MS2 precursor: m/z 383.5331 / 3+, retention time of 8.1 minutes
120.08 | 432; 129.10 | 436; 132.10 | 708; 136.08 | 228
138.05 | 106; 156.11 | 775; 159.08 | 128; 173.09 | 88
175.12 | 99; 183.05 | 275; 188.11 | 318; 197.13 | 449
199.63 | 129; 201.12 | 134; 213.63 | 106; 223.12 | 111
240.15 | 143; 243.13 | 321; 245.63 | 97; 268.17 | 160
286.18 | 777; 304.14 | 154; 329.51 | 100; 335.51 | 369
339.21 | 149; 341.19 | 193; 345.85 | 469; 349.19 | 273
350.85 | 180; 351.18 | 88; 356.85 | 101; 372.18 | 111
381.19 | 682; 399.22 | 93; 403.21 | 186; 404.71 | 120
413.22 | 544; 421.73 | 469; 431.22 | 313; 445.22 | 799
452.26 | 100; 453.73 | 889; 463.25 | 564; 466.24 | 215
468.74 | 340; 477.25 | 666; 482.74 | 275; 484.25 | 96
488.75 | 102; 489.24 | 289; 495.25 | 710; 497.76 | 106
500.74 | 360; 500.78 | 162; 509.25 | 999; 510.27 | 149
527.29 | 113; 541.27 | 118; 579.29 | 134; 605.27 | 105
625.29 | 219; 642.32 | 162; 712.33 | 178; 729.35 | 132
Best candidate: M(ox)RVSDRQQL [99%]
Modifications: oxidation on M1; Theoretical neutral mass: 1147.5768 Da; Error: +0.6 ppm; Intensity explained: 29%; Precursor neutral mass: 1147.577 Da; Stretches of unproven order: M1-R2
Labelled peaks: y1 = 132.10 | b2 = 304.14 | b3 = 403.21 | b4^2+ = 245.63 | b5 = 605.27 | b6^2+ = 381.19 | b7^2+ = 445.22 | b8^2+ = 509.25 | y2-17 = 243.13 | y4-17 = 527.29 | y5-17 = 642.32 | y6-17 = 729.35 | b2-64 = 240.15 | b3-64 = 339.21 | b5-64 = 541.27 | b6-18^2+ = 372.18 | b8-17^2+ = 500.74

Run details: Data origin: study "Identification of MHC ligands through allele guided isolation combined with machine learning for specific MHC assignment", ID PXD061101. In terms of species, the sample is from Homo sapiens. The sample: strain: LP-1; material: cell line MHC class I immunopeptides; extract: 50% acetonitrile C18 elution. Note that the peptides were measured with no protease digestion. Fragment spectra were generated by HCD and measured on Q Exactive.